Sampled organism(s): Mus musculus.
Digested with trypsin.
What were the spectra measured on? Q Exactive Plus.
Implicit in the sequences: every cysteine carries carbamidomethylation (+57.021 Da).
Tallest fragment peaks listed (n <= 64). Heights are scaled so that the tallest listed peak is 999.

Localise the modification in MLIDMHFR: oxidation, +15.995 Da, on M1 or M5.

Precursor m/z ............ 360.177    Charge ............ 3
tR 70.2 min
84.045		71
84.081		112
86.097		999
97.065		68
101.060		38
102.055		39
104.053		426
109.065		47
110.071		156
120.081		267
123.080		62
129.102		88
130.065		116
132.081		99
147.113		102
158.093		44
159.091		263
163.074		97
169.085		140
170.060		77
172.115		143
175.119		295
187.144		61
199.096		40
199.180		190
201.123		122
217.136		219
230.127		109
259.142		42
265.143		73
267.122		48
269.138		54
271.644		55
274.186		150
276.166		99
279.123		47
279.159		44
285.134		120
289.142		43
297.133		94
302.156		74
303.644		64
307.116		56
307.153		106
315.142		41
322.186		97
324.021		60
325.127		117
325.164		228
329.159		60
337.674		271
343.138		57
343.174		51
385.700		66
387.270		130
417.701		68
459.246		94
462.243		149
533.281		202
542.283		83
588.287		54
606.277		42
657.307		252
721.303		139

A fit to y4++ at 303.644, y6++ at 417.701 and y5 at 721.303 is obtained with M5 and not with M1. So it is M5: MLIDM[Oxidation]HFR.

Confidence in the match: 99%
Marked peaks: 86.097 imm. L/I, 104.053 imm. M, 110.071 imm. H, 120.081 imm. F, 158.093 y1-NH3, 175.119 y1, 217.136 a2, 230.127 y3++, 271.644 y4-CH4SO++, 303.644 y4++, 322.186 y2, 385.700 y6-CH4SO++, 417.701 y6++, 459.246 y3, 542.283 y4-CH4SO, 606.277 y4, 657.307 y5-CH4SO, 721.303 y5